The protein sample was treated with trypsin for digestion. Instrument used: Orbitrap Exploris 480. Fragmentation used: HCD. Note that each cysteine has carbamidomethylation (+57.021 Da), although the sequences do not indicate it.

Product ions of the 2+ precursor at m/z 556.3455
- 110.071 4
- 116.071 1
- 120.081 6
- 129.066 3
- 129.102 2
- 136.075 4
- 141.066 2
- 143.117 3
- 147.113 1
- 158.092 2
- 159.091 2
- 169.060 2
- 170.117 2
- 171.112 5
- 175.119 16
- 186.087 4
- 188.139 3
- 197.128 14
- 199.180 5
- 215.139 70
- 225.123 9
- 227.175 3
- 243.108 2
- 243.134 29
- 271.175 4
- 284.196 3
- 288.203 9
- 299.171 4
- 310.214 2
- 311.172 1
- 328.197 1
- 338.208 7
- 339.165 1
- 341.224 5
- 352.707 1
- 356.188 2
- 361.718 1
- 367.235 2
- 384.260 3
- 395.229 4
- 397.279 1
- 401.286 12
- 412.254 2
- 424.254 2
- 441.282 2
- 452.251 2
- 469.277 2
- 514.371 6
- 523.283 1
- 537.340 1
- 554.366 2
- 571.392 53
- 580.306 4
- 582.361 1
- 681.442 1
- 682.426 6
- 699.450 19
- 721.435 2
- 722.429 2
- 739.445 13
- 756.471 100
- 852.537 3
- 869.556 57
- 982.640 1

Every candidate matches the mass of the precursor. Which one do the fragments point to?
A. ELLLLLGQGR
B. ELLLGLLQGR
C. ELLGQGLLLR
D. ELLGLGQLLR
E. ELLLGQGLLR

ELLGQGLLLR, labeled C.

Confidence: confident
Explained peaks: y7 756.471 | a2 215.139 | y8 869.556 | y5 571.392 | b2 243.134 | y6 699.450 | y1 175.119 | y7-NH3 739.445 | y3 401.286 | y2 288.203 | b2-H2O 225.123 | b3-H2O 338.208 | y6-NH3 682.426 | y4 514.371 | internal LG 171.112 | internal LL-CO 199.180 | b6-H2O 580.306 | internal LGQ 299.171 | y2-NH3 271.175 | b4-H2O 395.229 | internal GQ 186.087 | internal LLG 284.196 | y3-NH3 384.260 | y8-NH3 852.537 | internal LL 227.175 | internal LG-CO 143.117 | y1-NH3 158.092 | y5-NH3 554.366 | internal GQG 243.108 | internal LLGQ 412.254 | y9 982.640 | internal GLLL 397.279 | b5-H2O 523.283